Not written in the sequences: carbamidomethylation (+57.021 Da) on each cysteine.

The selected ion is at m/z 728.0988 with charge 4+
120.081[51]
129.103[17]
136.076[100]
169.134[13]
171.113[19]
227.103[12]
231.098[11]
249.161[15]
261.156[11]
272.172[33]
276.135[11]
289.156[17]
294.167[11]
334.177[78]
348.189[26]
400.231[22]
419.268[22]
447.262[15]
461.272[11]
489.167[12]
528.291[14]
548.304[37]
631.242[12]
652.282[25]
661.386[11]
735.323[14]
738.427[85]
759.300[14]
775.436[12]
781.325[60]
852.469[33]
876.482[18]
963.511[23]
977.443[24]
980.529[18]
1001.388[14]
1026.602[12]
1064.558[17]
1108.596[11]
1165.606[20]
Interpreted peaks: 261.156 = y2 +NK, 348.189 = y3 +S, 461.272 = y4 +L, 548.304 = y5 +S, 661.386 = y6 +L, 775.436 = y7 +N, 876.482 = y8 +T, 963.511 = y9 +S, 1064.558 = y10 +T, 1165.606 = y11 +T, 294.167 = b2 +RH, 652.282 = b5 +QDD, 781.325 = b6 +E, 977.443 = b8 +PV, 735.323 = b12(2+), 129.103 = y1-H2O, 227.103 = int. EP, 276.135 = int. FQ, 120.081 = immonium F, 136.076 = immonium Y
Shortlist:
* RHQDDEPVNSQYFQTTSTNLSLSNK	99%
Modified residues: none | Elemental formula: C122H189N37O46 | Monoisotopic mass: 2908.3587 Da | Explained intensity: 52% | Bond coverage: 15 of 24 | Protein: RPA-related protein RADX (RADX, Q6NSI4) | Residues: 600-624

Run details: The sample originates from Homo sapiens. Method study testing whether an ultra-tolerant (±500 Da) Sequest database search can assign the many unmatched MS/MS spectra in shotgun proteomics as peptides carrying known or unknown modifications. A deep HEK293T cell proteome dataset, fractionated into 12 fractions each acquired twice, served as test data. Experimental condition: strain: HEK293T; material: cells; method: Q Exactive, data-dependent MS/MS. Digestion enzyme: trypsin. Fragmentation | HCD.